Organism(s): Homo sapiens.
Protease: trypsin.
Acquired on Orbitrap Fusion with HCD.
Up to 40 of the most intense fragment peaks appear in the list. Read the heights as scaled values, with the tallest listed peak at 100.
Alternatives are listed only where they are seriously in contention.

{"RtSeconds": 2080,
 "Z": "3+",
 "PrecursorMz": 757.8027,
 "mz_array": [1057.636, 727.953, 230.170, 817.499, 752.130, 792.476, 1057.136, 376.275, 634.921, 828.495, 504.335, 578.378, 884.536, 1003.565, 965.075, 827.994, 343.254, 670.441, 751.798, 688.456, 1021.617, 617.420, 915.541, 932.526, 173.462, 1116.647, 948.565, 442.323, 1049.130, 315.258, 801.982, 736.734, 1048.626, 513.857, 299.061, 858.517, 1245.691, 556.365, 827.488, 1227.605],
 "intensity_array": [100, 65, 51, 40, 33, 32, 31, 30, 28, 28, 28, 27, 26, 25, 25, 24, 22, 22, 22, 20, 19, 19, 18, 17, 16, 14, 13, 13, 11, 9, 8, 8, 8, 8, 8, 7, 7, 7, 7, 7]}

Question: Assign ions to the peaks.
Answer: y1 = 376.28, y2 = 504.34, y3 = 617.42, y4 = 688.46, y5 = 817.50, y6 = 932.53, y7 = 1003.57, y8 = 1116.65, y9 = 1245.69, y10++ = 801.98, y11++ = 858.52, y12++ = 915.54, y13++ = 965.08, b1 = 343.25, b2 = 442.32, b3 = 556.37, b5++ = 513.86, b6++ = 578.38, b7++ = 634.92, b8++ = 670.44, b9++ = 727.95, b10++ = 792.48, b11++ = 827.99, b12++ = 884.54, b13++ = 948.57, a1 = 315.26, precursor-H2O+++ = 751.80, precursor-NH3+++ = 752.13, tag ion = 230.17, b11++ isotope = 828.50

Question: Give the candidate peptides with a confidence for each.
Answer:
* (tmt)-LVNLK(tmt)ELADEALQK(tmt)	0.99

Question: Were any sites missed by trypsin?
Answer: Yes: after K5 (1 in all).

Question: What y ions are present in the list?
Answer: y1, y2, y3, y4, y5, y6, y7, y8, y9, y10, y11, y12 and y13.

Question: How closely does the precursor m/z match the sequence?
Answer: Calculated m/z 757.8012 implies an error of +2.0 ppm.

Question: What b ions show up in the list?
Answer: b1, b2, b3, b5, b6, b7, b8, b9, b10, b11, b12 and b13.